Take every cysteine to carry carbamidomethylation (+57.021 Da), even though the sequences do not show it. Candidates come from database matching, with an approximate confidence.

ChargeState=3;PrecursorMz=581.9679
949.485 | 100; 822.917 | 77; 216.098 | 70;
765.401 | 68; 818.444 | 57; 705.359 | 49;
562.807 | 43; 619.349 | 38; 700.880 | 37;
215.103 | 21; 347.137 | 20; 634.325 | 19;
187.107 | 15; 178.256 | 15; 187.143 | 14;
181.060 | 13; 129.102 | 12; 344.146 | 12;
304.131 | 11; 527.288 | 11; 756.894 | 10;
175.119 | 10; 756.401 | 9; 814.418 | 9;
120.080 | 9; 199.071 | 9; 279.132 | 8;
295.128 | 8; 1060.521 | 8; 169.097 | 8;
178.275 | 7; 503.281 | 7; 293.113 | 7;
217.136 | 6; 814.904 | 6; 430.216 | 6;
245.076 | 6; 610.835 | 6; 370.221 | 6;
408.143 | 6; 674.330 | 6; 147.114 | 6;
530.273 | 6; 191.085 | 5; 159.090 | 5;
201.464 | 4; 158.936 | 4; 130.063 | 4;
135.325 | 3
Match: VDEYLAWQHTGLRR
Reliability: near certain
Formula: C78H118N24O22
Precursor mass error: -1.9 ppm
Intensity explained: 43%
Bonds covered: 8 of 13
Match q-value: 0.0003
Source protein: Glutathione S-transferase theta-1 (Gstt1, Q64471)
Protein's organism: Mus musculus
Observed mass: 1742.882 Da
Fragment annotation: 159.090 = imm. W, 175.119 = y1, 187.107 = a2, 215.103 = b2, 245.076 = DE internal, 293.113 = EY internal, 344.146 = b3, 370.221 = y6^2+, 408.143 = DEY internal, 527.288 = y8^2+, 562.807 = y9^2+, 610.835 = y10-NH3^2+, 619.349 = y10^2+, 700.880 = y11^2+, 756.401 = y12-H2O^2+, 756.894 = y12-NH3^2+, 765.401 = y12^2+, 822.917 = y13^2+
Looks chimeric with: SQMLAMNIEK (2+, m/z 582.79): 147.114 = y1, 216.098 = b2, 347.137 = b3, 503.281 = y4, 634.325 = y5, 705.359 = y6, 818.444 = y7, 949.485 = y8

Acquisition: The material is from Mus musculus. 80S monosomes isolated; proteins extracted in urea buffer, trypsin digested, desalted on tC18 Sep-Pak; nanoLC (Easy-nLC 1200, PepMap C18 trap and 25 cm analytical column) coupled to Orbitrap Fusion Lumos. Experimental condition: material: liver; time: adult; extract: 80S ribosome (monosome) proteins. The peptides come from proteins digested with trypsin. The fragmentation method was HCD, and the measurements were made on Orbitrap Fusion Lumos.